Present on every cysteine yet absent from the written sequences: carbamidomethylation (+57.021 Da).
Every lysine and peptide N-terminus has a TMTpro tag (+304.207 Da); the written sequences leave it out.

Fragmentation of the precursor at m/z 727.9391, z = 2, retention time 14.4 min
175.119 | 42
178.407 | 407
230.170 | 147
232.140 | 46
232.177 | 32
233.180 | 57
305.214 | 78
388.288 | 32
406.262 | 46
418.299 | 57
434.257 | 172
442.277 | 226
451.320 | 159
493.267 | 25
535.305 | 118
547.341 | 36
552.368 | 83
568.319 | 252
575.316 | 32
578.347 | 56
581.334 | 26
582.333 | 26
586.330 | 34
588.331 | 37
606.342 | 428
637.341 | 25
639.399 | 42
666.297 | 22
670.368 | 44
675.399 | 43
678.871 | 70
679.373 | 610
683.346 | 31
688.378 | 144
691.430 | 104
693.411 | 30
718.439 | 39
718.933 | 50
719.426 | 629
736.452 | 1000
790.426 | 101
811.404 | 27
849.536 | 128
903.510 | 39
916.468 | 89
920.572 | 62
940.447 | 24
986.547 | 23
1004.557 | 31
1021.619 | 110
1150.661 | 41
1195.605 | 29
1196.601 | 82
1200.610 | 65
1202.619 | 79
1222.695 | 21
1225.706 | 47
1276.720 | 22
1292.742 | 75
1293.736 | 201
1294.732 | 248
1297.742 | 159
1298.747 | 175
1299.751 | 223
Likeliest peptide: ETALPSTK
Posterior probability: 99%
Mods: only the fixed ones
Calculated monoisotopic mass: 1453.8637 Da
Precursor error: -0.1 ppm
Matched intensity: 45%
Backbone bonds with an ion: 7 of 7
Stretches of unproven order: none
Peak identities:
305.214 → intact tag
406.262 → a1
434.257 → b1
451.320 → y1
535.305 → b2
552.368 → y2
578.347 → a3
588.331 → b3-18
606.342 → b3
639.399 → y3
691.430 → a4
718.439 → y4-18
718.933 → prec-18^2
719.426 → b4
736.452 → y4
849.536 → y5
903.510 → b6
920.572 → y6
986.547 → b7-18
1004.557 → b7
1021.619 → y7

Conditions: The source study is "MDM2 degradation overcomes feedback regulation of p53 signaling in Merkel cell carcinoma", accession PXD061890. The material is from Homo sapiens. Peptides were produced with trypsin as the protease. Instrument used: Orbitrap Fusion Lumos. Fragmentation used: HCD.